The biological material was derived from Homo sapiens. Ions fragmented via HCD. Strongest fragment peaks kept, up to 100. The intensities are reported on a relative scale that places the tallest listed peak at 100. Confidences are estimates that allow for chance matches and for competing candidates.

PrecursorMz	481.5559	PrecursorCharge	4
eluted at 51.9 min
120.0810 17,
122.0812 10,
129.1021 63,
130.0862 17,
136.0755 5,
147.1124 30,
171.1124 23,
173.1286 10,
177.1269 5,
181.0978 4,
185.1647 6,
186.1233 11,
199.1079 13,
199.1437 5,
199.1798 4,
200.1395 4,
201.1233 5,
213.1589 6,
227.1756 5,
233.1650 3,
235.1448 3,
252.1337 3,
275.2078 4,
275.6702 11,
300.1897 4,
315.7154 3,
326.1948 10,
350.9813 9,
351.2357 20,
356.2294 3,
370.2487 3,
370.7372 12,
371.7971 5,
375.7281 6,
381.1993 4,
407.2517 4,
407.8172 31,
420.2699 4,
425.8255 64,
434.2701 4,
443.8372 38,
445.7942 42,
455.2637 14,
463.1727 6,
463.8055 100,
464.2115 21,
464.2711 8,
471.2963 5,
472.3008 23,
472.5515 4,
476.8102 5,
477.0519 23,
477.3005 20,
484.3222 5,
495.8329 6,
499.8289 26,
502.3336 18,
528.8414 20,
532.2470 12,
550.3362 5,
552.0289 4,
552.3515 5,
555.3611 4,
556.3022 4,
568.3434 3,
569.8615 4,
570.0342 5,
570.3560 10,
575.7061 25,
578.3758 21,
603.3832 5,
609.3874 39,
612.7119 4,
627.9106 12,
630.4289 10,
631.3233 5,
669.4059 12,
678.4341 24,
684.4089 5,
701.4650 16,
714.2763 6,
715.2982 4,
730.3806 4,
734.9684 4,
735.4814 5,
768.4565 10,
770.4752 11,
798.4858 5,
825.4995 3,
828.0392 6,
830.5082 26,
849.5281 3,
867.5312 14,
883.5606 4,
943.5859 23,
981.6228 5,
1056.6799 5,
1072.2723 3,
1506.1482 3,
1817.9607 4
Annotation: y1-H2O+ 129.1021, y17+++ 609.3874, y1+ 147.1124, y7+ 830.5082, y16+++ 575.7061, y12++ 678.4341, a2+ 171.1124, y8++ 472.3008, y8+ 943.5859, p-H2O++++ 477.0519, y10++ 578.3758, y6++ 351.2357, y9++ 528.8414, p-NH3++++ 477.3005, y4+ 502.3336, y1-NH3+ 130.0862, y6+ 701.4650, b9+ 867.5312, b5+ 455.2637, b2+ 199.1079, y11++ 627.9106, b6-H2O++ 275.6702, int(GK) 186.1233, b7-H2O++ 326.1948, int(TV-CO) 173.1286, b8+ 768.4565, y5+ 630.4289, int(VI-CO) 185.1647, b8-H2O++ 375.7281, int(VI) 213.1589, int(VV) 199.1437, y9+ 1056.6799, y4-H2O+ 484.3222, int(IL) 227.1756, int(TV) 201.1233, b16+++ 550.3362, y2+ 275.2078, int(IL-CO) 199.1798, y10-NH3++ 569.8615, b9++ 434.2701, y15+++ 552.0289, int(TVV) 300.1897, int(AK) 200.1395, y13++ 734.9684, b2-H2O+ 181.0978, y5++ 315.7154, b9-H2O+ 849.5281, b3-H2O+ 252.1337, int(KNL) 356.2294, b6+ 568.3434
Interpretation: PTAGKLTVVILEAKNLKK
Posterior probability: 0.99
Other possibilities: none
Theoretical neutral mass: 1922.1928 Da
Protein's organism: Homo sapiens
Observed mass: 1922.194 Da
Residues the ladder does not order: G4-K5, N15-L16